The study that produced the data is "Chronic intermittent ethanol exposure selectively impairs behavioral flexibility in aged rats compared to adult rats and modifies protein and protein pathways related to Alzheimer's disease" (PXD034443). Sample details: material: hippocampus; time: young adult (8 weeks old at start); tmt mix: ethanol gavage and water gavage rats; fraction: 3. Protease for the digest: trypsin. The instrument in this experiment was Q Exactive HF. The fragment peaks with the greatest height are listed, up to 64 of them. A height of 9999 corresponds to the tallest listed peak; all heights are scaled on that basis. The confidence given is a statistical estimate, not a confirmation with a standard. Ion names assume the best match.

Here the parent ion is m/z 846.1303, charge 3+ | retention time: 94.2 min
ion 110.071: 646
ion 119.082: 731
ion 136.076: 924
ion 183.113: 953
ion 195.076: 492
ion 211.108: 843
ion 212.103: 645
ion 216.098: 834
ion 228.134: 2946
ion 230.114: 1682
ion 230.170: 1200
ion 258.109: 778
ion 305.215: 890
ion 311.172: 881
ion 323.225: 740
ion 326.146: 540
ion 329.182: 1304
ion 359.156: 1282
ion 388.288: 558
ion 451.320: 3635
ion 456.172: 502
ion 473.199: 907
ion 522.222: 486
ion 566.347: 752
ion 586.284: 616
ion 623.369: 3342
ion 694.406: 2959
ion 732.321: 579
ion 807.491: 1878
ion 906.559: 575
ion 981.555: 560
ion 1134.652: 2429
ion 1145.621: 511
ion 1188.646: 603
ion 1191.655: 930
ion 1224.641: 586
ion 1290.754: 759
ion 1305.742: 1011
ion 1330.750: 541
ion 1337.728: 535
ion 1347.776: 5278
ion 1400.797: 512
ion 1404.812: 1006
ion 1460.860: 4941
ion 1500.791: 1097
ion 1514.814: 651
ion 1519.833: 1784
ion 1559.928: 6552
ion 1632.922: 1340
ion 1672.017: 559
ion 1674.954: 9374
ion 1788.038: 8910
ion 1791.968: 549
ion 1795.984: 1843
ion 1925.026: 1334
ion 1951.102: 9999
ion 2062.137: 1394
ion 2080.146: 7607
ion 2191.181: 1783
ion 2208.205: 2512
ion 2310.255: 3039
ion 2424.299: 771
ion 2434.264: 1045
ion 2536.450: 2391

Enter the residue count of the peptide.
It has 20 residues.

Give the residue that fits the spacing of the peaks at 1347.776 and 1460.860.
Peak-to-peak difference 113.084; matches leucine or isoleucine (L/I), residue mass 113.084.

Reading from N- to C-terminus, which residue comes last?
Lysine, K.

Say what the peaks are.
- 451.320: y1 +K(tmtpro)
- 566.347: y2 +D
- 623.369: y3 +G
- 694.406: y4 +A
- 807.491: y5 +L
- 906.559: y6 +V
- 1134.652: y8 +PM
- 1290.754: y9 +R
- 1347.776: y10 +G
- 1460.860: y11 +L
- 1559.928: y12 +V
- 1674.954: y13 +D
- 1788.038: y14 +L
- 1951.102: y15 +Y
- 2080.146: y16 +E
- 2208.205: y17 +Q
- 228.134: b2 +IN
- 329.182: b3 +T
- 586.284: b5 +QE
- 1330.750: y10-17
- 2062.137: y16-18
- 2191.181: y17-17
- 211.108: b2-17
- 311.172: b3-18
- 732.321: b6-17
- 212.103: int. TQ-18
- 216.098: int. NT
- 230.114: int. TQ
- 258.109: int. QE
- 359.156: int. TQE
- 473.199: int. NTQE
- 522.222: int. TQEY
- 136.076: Imm-Y
- 305.215: intact tag

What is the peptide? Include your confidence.
INTQEYLDVLGRPMVLAGDK(tmtpro), 99%

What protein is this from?
Voltage-dependent calcium channel subunit alpha-2/delta-1 (Cacna2d1, P54290), residues 420 to 439.

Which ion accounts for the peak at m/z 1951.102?
At m/z 1951.102: y15, corresponding to the last 15 residues (YLDVLGRPMVLAGDK), charge 1+.